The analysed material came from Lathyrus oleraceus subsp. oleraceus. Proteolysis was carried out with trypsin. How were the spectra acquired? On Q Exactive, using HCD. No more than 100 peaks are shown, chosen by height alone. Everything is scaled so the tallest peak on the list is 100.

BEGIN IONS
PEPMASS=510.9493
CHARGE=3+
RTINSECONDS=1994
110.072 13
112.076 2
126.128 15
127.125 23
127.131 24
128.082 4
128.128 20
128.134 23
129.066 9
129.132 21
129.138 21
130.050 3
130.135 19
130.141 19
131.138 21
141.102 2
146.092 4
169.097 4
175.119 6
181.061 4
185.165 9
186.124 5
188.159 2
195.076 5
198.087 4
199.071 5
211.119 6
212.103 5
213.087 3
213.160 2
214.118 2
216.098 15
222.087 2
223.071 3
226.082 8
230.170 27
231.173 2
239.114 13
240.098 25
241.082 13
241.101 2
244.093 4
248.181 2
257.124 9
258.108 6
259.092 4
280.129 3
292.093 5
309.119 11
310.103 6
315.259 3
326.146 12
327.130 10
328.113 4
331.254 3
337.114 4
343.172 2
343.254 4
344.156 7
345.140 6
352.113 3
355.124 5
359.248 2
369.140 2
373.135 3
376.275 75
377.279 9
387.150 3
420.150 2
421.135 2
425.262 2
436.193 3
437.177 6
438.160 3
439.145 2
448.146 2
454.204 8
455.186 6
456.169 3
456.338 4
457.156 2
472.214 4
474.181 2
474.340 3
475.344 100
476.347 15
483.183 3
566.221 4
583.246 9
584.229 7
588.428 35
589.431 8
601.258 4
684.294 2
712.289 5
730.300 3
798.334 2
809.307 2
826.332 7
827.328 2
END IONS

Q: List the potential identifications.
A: QQSQEENVIVK(tmt) 99%

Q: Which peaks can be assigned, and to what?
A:
376.275: y1
475.344: y2
588.428: y3
257.124: b2
344.156: b3
472.214: b4
601.258: b5
730.300: b6
359.248: y1-NH3
239.114: b2-H2O
240.098: b2-NH3
326.146: b3-H2O
327.130: b3-NH3
454.204: b4-H2O
455.186: b4-NH3
583.246: b5-H2O
584.229: b5-NH3
712.289: b6-H2O
826.332: b7-H2O
185.165: internal-VI-CO
186.124: internal-NV-CO
198.087: internal-QS-H2O
213.160: internal-VI
214.118: internal-NV
216.098: internal-QS
226.082: internal-EN-H2O
241.082: internal-EE-H2O
244.093: internal-EN
258.108: internal-QE
259.092: internal-EE
345.140: internal-SQE
355.124: internal-EEN-H2O
369.140: internal-QEE-H2O
373.135: internal-EEN
387.150: internal-QEE
474.181: internal-SQEE
230.170: whole tag
126.128: tag reporter
127.125: tag reporter
127.131: tag reporter
128.128: tag reporter
128.134: tag reporter
129.132: tag reporter
129.138: tag reporter
130.135: tag reporter
130.141: tag reporter
131.138: tag reporter
231.173: whole tag 13C
241.101: b2-NH3 13C
377.279: y1 13C
476.347: y2 13C
589.431: y3 13C
827.328: b7-H2O 13C

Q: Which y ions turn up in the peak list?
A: y1, y2 and y3.

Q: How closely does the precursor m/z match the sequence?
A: Calc. m/z 510.9490, error +0.6 ppm.

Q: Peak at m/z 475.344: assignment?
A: mz=475.344; ion=y2; description=the last 2 residues (VK), charge 1+

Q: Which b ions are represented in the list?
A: b2, b3, b4, b5 and b6.